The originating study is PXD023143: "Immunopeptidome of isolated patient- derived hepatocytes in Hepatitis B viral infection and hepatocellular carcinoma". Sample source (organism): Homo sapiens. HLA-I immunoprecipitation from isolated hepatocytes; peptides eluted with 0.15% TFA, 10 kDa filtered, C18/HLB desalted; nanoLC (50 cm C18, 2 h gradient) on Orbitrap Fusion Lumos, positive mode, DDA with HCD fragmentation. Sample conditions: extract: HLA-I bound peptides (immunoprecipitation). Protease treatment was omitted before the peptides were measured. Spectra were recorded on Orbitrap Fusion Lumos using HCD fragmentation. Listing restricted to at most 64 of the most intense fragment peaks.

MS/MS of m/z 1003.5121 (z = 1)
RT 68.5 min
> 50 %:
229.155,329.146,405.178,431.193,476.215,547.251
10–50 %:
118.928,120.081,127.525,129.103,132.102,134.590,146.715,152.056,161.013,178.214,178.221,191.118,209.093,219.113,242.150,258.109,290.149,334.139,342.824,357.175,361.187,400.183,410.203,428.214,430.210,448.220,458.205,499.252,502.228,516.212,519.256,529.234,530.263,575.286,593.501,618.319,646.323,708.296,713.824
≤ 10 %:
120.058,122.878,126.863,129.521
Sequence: AFADAAVEPI (prob. 99%)
Chemical formula: C46H70N10O15; Calculated monoisotopic mass: 1002.5022 Da; Share of listed intensity explained: 57%; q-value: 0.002; Protein match: Acetyl-CoA acetyltransferase, mitochondrial (ACAT1, P24752); Species: Homo sapiens; Precursor neutral mass: 1002.505 Da; Order not shown by the fragments: A1-F2
Identified fragments:
132.102  y1+
229.155  y2+
219.113  b2+
290.149  b3+
405.178  b4+
476.215  b5+
547.251  b6+
646.323  b7+
458.205  b5-H2O+
191.118  a2+
448.220  a5+
519.256  a6+
242.150  internal AAV
258.109  internal ADA
329.146  internal ADAA
334.139  internal FAD
357.175  internal DAAV
120.081  Imm-F